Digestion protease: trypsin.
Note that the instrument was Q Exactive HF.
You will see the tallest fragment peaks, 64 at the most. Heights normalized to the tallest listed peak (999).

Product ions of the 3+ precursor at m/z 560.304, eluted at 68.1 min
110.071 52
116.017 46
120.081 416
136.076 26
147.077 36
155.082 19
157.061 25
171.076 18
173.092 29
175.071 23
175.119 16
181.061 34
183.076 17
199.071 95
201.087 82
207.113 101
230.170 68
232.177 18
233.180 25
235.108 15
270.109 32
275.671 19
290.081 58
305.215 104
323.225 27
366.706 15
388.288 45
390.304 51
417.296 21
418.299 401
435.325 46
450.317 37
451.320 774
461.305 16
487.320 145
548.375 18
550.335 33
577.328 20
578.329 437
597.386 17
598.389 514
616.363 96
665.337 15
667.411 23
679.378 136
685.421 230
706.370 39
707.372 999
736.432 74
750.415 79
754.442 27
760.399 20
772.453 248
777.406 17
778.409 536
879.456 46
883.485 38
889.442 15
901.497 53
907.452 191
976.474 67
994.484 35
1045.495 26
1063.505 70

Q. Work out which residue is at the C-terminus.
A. Lysine, symbol K.

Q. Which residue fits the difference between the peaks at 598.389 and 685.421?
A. The gap is 87.032, which matches serine (S), residue mass 87.032.

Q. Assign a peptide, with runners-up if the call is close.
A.
#1 (+304.21)-LC(+57.02)EAESSFK(+304.21) [very strong]

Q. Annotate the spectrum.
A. 120.081 (imm(F)); 147.077 (internal SS-28); 157.061 (internal SS-18); 173.092 (internal EA-28); 175.071 (internal SS); 183.076 (internal EA-18); 201.087 (internal EA); 207.113 (internal SF-28); 235.108 (internal SF); 290.081 (internal C(+57.02)E); 305.215 (cleaved tag); 390.304 (a1); 418.299 (b1); 451.320 (y1); 550.335 (a2); 578.329 (b2); 598.389 (y2); 667.411 (y3-18); 679.378 (a3); 685.421 (y3); 707.372 (b3); 750.415 (a4); 754.442 (y4-18); 760.399 (b4-18); 772.453 (y4); 778.409 (b4); 879.456 (a5); 883.485 (y5-18); 889.442 (b5-18); 901.497 (y5); 907.452 (b5); 976.474 (b6-18); 994.484 (b6); 1063.505 (b7-18)

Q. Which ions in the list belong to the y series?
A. y1, y2, y3, y4 and y5.

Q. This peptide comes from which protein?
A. Guanine nucleotide exchange factor C9orf72 homolog (C9orf72, Q66HC3), residues 265 to 273 (shared; other genes: 1).

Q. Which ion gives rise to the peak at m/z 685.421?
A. The identity of the m/z 685.421 peak is y3: the last 3 residues (SFK), charge 1+.

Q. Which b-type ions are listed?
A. b1, b2, b3, b4, b5 and b6.